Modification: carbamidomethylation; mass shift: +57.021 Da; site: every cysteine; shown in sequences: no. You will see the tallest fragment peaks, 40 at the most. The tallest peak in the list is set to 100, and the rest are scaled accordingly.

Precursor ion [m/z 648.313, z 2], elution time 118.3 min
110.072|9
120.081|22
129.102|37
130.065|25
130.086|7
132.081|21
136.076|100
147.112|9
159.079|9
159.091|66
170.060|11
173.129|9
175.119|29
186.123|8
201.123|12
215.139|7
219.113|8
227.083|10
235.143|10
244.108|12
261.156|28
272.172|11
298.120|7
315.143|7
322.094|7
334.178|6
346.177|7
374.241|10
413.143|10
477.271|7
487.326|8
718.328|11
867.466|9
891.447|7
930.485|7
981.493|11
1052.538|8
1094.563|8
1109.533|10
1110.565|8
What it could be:
- WGADESYLLNK [very likely]
Chemical formula: C59H86N14O19 | Monoisotopic mass: 1294.6194 Da | Explained intensity: 53% | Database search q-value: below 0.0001 | Neutral mass: 1294.611 Da
Interpreted peaks:
147.112,y1+
261.156,y2+
374.241,y3+
487.326,y4+
981.493,y8+
1052.538,y9+
1109.533,y10+
244.108,b2+
315.143,b3+
129.102,y1-H2O+
130.086,y1-NH3+
477.271,internal-SYLL
136.076,immonium Y
159.091,immonium W

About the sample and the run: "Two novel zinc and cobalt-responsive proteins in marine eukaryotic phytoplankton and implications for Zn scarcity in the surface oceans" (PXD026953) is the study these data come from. Recorded for this sample: organism: Thalassiosira pseudonana; strain: CCMP1335; material: whole cells; treatment: zinc added (no cobalt); time: log phase; medium: EDTA-buffered trace metal seawater medium. Peptides were produced with trypsin as the protease. Source instrument: Q Exactive.